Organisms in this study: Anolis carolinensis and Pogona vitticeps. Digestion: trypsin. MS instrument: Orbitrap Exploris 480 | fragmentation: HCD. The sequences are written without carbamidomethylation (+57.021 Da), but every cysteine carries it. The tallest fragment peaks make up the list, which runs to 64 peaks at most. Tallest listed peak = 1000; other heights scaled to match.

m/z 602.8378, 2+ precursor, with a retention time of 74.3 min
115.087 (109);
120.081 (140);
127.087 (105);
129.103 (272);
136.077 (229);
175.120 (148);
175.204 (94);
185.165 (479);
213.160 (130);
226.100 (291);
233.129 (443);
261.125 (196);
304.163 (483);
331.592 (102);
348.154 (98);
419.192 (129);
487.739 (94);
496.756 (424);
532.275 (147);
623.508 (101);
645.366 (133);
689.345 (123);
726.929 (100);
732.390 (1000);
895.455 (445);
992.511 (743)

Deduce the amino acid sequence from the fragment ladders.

Precursor neutral mass is 1203.661 Da (m/z 602.8378, charge state 2+).

We read the y series from the C-terminus, starting from water plus a proton (19.018):
y1 175.120: +156.102 = R
y2 304.163: +129.043 = E
y3 419.192: +115.029 = D
y4 532.275: +113.083 = L/I
y5 645.366: +113.091 = L/I
y6 732.390: +87.024 = S
y7 895.455: +163.065 = Y
y8 992.511: +97.056 = P
From the end of the y ladder to the whole peptide (MH+): 212.16 = a gap (could be L/I + V, in either order)

These singly charged ions give only part of the sequence: <212.16>PYSLLDER. Mass does not tell L from I, so L stands for either.

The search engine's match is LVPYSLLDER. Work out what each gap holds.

LV weighs 212.152, for the gap of 212.16.
Total: 1203.650 Da calculated, 1203.661 Da from the precursor.

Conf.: 99%
Fragment matches:
mz,ion
136.077,Y immonium
175.120,y1
185.165,a2
213.160,b2
233.129,PY-CO internal
261.125,PY internal
304.163,y2
348.154,PYS internal
419.192,y3
496.756,y8²⁺
532.275,y4
645.366,y5
732.390,y6
895.455,y7
992.511,y8